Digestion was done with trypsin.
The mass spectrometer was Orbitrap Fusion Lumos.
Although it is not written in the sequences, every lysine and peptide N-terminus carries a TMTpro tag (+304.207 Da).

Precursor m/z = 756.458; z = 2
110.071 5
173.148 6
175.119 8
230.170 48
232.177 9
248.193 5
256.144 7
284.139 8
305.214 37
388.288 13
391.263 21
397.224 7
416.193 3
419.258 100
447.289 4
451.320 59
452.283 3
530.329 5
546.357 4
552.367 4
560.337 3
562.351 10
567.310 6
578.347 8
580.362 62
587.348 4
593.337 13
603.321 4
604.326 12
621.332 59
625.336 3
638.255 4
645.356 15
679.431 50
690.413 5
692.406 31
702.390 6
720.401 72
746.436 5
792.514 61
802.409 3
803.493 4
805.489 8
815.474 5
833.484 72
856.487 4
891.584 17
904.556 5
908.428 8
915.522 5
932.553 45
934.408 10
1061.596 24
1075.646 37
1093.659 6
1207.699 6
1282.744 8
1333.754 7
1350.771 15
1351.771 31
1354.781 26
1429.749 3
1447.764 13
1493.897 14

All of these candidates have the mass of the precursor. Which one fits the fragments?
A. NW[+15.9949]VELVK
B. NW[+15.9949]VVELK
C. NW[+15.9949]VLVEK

C - NW[+15.9949]VLVEK. Series b and y, matched ions: 8 for A, 8 for B and 12 for C.

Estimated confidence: good, 90%
Fragment matches: 305.214: cleaved tag; 391.263: a1; 419.258: b1; 451.320: y1; 562.351: y2-H2O; 580.362: y2; 593.337: a2; 603.321: b2-H2O; 621.332: b2; 679.431: y3; 692.406: a3; 702.390: b3-H2O; 720.401: b3; 792.514: y4; 805.489: a4; 815.474: b4-H2O; 833.484: b4; 891.584: y5; 904.556: a5; 915.522: b5-NH3; 932.553: b5; 1061.596: b6; 1075.646: y6-H2O; 1093.659: y6